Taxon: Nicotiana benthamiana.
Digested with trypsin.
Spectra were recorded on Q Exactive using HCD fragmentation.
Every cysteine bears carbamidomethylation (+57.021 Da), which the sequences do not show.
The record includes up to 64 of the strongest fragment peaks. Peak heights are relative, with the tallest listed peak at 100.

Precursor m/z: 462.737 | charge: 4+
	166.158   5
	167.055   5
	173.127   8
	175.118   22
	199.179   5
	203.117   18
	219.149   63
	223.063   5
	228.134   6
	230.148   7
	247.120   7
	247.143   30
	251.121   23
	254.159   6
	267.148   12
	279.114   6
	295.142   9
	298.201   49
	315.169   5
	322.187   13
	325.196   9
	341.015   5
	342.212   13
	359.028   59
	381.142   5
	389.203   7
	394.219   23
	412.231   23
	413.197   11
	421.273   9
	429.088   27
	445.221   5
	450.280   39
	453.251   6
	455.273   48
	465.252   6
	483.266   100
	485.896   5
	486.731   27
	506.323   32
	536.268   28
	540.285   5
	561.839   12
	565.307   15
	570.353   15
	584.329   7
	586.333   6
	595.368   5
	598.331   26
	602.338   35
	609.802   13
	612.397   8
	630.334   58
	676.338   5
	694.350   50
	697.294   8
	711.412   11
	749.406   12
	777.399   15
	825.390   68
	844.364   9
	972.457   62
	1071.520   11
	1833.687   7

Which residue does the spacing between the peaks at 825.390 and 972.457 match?
With a residue mass of 147.068, phenylalanine (F) matches the gap of 147.067.

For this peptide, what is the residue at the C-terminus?
Lysine, i.e. K.

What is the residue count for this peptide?
A total of 15 residues.

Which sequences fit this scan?
RPASAFFVFMEDFRK
Certainty: 99%
Alternatives: none

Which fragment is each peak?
{"219.149": "internal FV-28", "247.143": "internal FV", "251.121": "internal FM-28", "254.159": "b2", "267.148": "internal FF-28", "279.114": "internal FM", "295.142": "internal FF", "325.196": "b3", "389.203": "b7^2", "394.219": "b4-18", "412.231": "b4", "413.197": "y6^2", "450.280": "y3", "455.273": "a5", "465.252": "b5-18", "483.266": "b5", "486.731": "y7^2", "536.268": "y8^2", "565.307": "y4", "602.338": "a6", "609.802": "y9^2", "630.334": "b6", "676.338": "y5-18", "694.350": "y5", "749.406": "a7", "777.399": "b7", "825.390": "y6", "972.457": "y7", "1071.520": "y8"}

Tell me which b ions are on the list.
b2, b3, b4, b5, b6 and b7.

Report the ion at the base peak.
The peak at m/z 483.266 is b5: the first 5 residues (RPASA), charge 1+.

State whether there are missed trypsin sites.
1, C-terminal to R14.